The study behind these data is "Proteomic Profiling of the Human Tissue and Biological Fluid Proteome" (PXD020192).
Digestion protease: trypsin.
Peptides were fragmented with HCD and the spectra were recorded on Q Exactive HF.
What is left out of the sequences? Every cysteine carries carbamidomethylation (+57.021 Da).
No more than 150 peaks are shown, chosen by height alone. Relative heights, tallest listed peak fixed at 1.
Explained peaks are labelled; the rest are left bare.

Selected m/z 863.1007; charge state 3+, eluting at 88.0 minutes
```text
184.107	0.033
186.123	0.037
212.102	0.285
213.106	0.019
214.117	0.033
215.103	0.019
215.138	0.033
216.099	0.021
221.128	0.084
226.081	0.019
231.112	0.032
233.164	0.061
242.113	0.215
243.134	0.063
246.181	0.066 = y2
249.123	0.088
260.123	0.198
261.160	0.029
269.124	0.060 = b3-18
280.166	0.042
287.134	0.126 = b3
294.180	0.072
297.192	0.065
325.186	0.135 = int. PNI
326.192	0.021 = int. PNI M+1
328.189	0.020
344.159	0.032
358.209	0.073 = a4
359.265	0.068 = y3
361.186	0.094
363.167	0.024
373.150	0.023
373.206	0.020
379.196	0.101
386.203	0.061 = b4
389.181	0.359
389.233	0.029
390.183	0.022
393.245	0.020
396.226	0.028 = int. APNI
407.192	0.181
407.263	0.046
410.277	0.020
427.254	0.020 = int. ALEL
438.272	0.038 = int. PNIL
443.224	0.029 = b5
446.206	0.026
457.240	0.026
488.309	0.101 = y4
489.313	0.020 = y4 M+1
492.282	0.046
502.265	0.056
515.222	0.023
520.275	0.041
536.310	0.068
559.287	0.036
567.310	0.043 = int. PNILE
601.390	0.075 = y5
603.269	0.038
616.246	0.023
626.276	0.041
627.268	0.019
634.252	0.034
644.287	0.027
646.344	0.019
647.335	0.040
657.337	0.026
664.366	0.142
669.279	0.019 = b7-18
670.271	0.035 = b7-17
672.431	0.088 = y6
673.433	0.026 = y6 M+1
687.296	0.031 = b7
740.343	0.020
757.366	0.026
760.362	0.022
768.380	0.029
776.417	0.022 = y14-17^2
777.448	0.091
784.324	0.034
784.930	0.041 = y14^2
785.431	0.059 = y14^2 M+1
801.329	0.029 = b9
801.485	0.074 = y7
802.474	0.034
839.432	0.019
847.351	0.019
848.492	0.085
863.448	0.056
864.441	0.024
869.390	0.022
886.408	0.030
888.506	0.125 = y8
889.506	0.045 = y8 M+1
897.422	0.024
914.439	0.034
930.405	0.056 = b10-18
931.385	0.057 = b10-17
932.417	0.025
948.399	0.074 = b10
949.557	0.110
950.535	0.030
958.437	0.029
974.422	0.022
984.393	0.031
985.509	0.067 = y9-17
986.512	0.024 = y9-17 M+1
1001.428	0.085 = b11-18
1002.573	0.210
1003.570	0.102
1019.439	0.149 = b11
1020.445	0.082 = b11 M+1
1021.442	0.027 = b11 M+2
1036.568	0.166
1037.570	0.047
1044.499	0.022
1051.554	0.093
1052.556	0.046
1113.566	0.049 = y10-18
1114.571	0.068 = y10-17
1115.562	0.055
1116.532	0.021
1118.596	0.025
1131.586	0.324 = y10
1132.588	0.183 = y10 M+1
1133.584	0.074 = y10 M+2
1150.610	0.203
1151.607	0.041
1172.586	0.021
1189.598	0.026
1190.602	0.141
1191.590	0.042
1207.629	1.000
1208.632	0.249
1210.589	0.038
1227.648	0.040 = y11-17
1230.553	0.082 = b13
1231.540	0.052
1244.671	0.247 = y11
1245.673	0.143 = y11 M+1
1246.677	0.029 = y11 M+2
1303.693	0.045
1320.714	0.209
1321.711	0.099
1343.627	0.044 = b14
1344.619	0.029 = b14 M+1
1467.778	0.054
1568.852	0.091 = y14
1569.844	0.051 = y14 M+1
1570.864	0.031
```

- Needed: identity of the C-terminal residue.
  Lysine (K).

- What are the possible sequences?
  ATNVGDEGGFAPNILENSEALELVK - 99%

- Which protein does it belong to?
  Gamma-enolase (ENO2, P09104), residues 204 to 228.

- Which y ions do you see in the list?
  y2, y3, y4, y5, y6, y7, y8, y10, y11 and y14.

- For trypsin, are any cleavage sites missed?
  There are none.